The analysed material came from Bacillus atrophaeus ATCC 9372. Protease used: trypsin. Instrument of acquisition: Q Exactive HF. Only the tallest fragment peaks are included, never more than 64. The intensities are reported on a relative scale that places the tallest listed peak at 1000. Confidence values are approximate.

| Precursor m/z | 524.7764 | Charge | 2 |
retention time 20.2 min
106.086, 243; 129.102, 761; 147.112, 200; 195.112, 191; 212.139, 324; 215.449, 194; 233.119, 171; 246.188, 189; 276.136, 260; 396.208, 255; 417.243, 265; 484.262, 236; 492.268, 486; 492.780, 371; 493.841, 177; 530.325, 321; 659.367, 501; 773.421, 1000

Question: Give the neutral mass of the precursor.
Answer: M = (m/z − 1.00728) × 2 = 1047.538 Da.

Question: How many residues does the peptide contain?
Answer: Residue count: 8.

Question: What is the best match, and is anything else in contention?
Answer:
  M(ox)KNEIIER	firm, 99%

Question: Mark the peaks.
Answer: [(212.139, "b2-CH4SO"), (276.136, "b2"), (417.243, "y3"), (530.325, "y4"), (659.367, "y5")]

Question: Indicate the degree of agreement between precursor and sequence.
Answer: The theoretical value, m/z 524.7764, yields a relative error of 0.0 ppm.